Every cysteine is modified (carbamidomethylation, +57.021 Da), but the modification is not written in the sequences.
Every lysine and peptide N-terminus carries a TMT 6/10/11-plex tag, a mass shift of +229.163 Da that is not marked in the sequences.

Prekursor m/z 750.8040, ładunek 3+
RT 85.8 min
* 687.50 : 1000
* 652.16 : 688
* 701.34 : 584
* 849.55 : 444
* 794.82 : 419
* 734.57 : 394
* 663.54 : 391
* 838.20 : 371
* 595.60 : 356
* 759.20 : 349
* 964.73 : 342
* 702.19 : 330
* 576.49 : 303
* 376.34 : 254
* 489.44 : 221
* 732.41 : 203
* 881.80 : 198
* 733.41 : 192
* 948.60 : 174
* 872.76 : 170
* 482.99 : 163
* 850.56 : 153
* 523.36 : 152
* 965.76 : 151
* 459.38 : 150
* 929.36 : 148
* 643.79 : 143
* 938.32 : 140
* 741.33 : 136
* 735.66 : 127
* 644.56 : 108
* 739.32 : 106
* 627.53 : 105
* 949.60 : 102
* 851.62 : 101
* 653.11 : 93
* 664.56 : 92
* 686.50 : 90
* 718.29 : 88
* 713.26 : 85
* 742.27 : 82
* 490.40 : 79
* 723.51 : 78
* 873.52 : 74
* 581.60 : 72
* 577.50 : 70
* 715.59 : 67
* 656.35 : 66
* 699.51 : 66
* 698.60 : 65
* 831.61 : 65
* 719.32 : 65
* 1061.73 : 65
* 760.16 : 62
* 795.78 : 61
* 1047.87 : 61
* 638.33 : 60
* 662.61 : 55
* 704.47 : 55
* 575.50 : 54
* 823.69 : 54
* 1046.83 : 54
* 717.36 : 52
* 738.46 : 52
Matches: {"LRPAAILPQLVDASSLK": "99%"}
Modifications: only the fixed ones
Precursor error: +1.1 ppm
Explained intensity: 62%
Backbone bonds with an ion: 9 of 16
Protein match: 3-isopropylmalate dehydrogenase (leuB, Q31N34)
Position in protein: 107-123
Organism: Synechococcus elongatus
Identified fragments:
y_1: 376.34
b_7++: 482.99
y_2: 489.44
y_2 M+1: 490.40
y_3: 576.49
y_3 M+1: 577.50
y_9++ or b_9++: 595.60
b_10++: 652.16
y_4: 663.54
y_4 M+1: 664.56
b_11++: 701.34
y_5: 734.57
y_5 M+1: 735.66
b_5: 738.46
b_12++: 759.20
b_13++: 794.82
y_6-H2O: 831.61
b_14++: 838.20
y_6: 849.55
y_6 M+1: 850.56
b_15-H2O++: 872.76
b_15++: 881.80
b_16-H2O++: 929.36
b_16++: 938.32
y_7: 948.60
y_7 M+1: 949.60
b_7: 964.73
b_7 M+1: 965.76

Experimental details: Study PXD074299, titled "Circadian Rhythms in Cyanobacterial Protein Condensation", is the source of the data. Species of origin: Synechococcus elongatus PCC 7942 = FACHB-805. Proteolysis: trypsin. Spectra from Orbitrap Fusion Lumos, fragmentation method CID. Fragments were measured at unit resolution, so match them within 0.5 m/z.